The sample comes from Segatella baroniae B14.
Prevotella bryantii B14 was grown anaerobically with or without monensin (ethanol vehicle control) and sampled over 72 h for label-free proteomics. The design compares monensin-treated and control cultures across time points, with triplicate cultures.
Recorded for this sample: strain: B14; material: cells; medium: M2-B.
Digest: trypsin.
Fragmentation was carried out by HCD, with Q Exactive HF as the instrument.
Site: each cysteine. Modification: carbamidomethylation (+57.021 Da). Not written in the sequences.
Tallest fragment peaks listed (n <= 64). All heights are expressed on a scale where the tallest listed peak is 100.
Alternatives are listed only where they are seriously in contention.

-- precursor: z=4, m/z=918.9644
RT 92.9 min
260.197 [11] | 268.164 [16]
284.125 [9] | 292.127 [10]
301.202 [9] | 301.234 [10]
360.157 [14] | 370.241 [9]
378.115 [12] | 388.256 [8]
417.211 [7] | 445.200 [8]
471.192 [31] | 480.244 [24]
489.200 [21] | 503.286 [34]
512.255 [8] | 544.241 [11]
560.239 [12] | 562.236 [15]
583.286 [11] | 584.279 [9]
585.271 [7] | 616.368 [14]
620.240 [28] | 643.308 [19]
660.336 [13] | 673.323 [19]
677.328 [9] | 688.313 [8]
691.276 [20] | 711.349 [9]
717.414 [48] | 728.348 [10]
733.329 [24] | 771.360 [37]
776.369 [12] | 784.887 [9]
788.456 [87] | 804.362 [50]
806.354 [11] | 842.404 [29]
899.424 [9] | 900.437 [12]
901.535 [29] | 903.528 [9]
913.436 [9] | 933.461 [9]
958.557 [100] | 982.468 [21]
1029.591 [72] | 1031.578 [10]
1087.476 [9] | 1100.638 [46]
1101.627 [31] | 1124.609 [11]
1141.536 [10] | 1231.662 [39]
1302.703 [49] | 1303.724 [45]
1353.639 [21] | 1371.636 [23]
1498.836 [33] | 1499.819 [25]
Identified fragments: 260.197 [y2 +LK], 388.256 [y3 +Q], 503.286 [y4 +D], 616.368 [y5 +L], 717.414 [y6 +T], 788.456 [y7 +A], 901.535 [y8 +I], 958.557 [y9 +G], 1029.591 [y10 +A], 1100.638 [y11 +A], 1231.662 [y12 +M], 1302.703 [y13 +A], 1498.836 [y15 +PV], 489.200 [b4], 620.240 [b5 +M], 733.329 [b6 +L], 804.362 [b7 +A], 1087.476 [b10 +PEG], 471.192 [b4-H2O], 776.369 [a7], 268.164 [int PVA], 284.125 [int PEG], 292.127 [int YQ], 360.157 [int IMD], 378.115 [int MDM], 417.211 [int GPVY], 480.244 [int PEGPV], 643.308 [int PEGPVY]
Potential peptides:
- EIMDMLAPEGPVYQAGTLSGNPVAMAAGIATLDQLK - 99%
Formula: C160H262N40O52S3
Monoisotopic mass: 3671.8249 Da
Precursor mass error: +1.0 ppm
Intensity explained: 62%
Cleavages seen: 18 of 35
Protein match: Glutamate-1-semialdehyde 2,1-aminomutase (hemL, D8DTV2)